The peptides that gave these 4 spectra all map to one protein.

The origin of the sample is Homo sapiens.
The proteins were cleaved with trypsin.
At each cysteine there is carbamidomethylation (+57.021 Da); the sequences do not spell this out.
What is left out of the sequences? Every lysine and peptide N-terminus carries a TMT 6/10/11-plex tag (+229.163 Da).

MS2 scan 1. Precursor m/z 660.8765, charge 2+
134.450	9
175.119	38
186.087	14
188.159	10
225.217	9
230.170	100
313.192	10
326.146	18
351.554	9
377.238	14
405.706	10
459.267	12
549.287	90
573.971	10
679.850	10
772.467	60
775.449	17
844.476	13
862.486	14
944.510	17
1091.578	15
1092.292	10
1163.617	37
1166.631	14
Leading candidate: FGDIISVGQR (0.99)
Peak identities: 175.119 y1; 186.087 int(GQ); 230.170 tag ion; 377.238 b1; 459.267 y4; 549.287 b3; 772.467 y7; 775.449 b5; 844.476 b6-H2O; 862.486 b6; 944.510 y9

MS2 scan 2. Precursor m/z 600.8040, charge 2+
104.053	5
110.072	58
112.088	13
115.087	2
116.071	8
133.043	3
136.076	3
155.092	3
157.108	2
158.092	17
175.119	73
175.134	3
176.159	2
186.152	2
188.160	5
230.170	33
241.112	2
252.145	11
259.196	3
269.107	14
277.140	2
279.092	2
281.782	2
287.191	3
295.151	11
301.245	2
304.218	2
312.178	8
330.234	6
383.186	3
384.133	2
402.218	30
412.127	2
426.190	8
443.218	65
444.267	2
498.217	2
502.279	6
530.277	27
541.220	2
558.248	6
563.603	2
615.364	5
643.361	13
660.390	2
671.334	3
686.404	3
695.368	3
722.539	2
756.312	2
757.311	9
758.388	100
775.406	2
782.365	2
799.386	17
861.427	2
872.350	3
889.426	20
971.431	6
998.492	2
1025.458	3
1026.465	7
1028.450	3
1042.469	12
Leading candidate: GDQIDMHR (0.99)
Peak identities: 104.053 imm M; 110.072 imm H; 112.088 imm R-NH3; 157.108 y1-H2O; 158.092 y1-NH3; 175.119 y1; 230.170 tag ion; 241.112 int(MH-CO); 259.196 a1; 269.107 int(MH); 287.191 b1; 295.151 y2-NH3; 312.178 y2; 384.133 int(DMH); 402.218 b2; 426.190 y3-NH3; 443.218 y3; 502.279 a3; 530.277 b3; 541.220 y4-NH3; 558.248 y4; 615.364 a4; 643.361 b4; 671.334 y5; 758.388 b5; 782.365 y6-NH3; 799.386 y6; 889.426 b6

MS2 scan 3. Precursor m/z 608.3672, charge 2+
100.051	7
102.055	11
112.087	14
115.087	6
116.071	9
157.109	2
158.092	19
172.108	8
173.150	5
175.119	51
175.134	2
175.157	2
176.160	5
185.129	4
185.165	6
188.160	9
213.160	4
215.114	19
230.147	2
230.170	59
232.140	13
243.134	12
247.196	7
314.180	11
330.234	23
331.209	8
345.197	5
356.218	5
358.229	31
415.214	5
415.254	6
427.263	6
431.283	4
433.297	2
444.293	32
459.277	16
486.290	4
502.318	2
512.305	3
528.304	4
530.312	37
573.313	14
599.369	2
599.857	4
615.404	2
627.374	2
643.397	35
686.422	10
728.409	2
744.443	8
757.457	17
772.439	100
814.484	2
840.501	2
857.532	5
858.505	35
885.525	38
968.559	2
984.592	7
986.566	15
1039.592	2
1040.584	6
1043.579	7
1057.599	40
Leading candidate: QTALELVGR (0.99)
Peak identities: 102.055 imm E; 112.087 imm R-NH3; 157.109 y1-H2O; 158.092 y1-NH3; 175.119 y1; 185.129 int(AL); 185.165 int(LV-CO); 213.160 int(LV); 215.114 y2-NH3; 230.170 tag ion; 232.140 y2; 243.134 int(LE); 314.180 y3-NH3; 330.234 a1; 331.209 y3; 356.218 int(LEL); 358.229 b1; 427.263 y4-NH3; 431.283 a2; 444.293 y4; 459.277 b2; 502.318 a3; 512.305 b3-H2O; 530.312 b3; 599.857 precursor-NH3++; 615.404 a4; 643.397 b4; 686.422 y6; 744.443 a5; 757.457 y7; 772.439 b5; 840.501 y8-H2O; 857.532 a6; 858.505 y8; 885.525 b6; 984.592 b7

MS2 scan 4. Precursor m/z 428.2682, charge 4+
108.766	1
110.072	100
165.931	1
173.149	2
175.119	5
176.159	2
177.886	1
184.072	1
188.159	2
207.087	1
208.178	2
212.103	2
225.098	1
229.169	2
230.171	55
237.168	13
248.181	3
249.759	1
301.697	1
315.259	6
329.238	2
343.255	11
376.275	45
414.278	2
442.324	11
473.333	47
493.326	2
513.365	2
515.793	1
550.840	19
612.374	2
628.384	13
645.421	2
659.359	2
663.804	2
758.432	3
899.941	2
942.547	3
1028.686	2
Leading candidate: LVADKDHPK (0.99)
Peak identities: 110.072 imm H; 230.171 tag ion; 237.168 y2++; 315.259 a1; 343.255 b1; 376.275 y1; 442.324 b2; 473.333 y2; 493.326 b5++; 513.365 b3; 550.840 b6++; 628.384 b4; 659.359 int(ADKD)

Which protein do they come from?
Isochorismatase domain-containing protein 1 (ISOC1, Q96CN7).

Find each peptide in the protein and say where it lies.
GDQIDMHR (59-66), FGDIISVGQR (133-142), QTALELVGR (218-226), LVADKDHPK (269-277).

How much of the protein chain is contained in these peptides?
12% of the protein: 36 of 298 residues.